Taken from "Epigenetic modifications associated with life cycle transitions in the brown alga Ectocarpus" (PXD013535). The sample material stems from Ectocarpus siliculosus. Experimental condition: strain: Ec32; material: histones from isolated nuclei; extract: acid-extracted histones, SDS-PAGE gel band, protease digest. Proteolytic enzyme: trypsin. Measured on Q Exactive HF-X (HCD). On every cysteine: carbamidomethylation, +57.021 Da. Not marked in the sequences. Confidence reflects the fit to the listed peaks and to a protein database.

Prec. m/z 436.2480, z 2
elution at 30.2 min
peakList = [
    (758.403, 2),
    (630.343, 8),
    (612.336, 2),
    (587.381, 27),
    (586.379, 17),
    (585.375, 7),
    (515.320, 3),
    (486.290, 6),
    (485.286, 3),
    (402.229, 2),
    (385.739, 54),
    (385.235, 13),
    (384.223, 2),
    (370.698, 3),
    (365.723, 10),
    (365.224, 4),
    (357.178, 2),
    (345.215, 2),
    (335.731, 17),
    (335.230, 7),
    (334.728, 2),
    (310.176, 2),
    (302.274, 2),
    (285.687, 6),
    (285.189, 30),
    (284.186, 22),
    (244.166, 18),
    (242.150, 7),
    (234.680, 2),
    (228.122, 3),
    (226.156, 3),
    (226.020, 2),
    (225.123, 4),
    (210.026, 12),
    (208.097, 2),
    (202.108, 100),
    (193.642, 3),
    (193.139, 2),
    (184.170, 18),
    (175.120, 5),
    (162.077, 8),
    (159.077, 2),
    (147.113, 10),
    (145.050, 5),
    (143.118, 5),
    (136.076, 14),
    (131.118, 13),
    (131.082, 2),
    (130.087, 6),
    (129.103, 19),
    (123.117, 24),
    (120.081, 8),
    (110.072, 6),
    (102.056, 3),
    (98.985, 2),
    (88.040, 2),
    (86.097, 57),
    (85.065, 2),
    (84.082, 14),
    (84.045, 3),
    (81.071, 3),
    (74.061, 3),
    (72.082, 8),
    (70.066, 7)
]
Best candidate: LQDLGTPK (prob. 99%)
Elemental formula: C38H66N10O13 | Monoisotopic mass: 870.4811 Da | Error: +0.4 ppm | Source protein: Sarcosine-dimethylglycine methyltransferase (Esi_0700_0001, D7G5Z7) | Order not shown by the fragments: none
Fragment annotation: 86.097 -> imm L/I, 129.103 -> y1-H2O, 244.166 -> y2, 84.082 -> imm K-NH3, 147.113 -> y1, 630.343 -> y6, 242.150 -> b2, 70.066 -> imm P, 130.087 -> y1-NH3, 225.123 -> b2-NH3, 370.698 -> y7-H2O 2+, 226.156 -> y2-H2O, 515.320 -> y5, 84.045 -> imm Q-NH3, 74.061 -> imm T, 88.040 -> imm D, 357.178 -> b3, 384.223 -> y4-H2O, 612.336 -> y6-H2O, 402.229 -> y4, 345.215 -> y3, 758.403 -> y7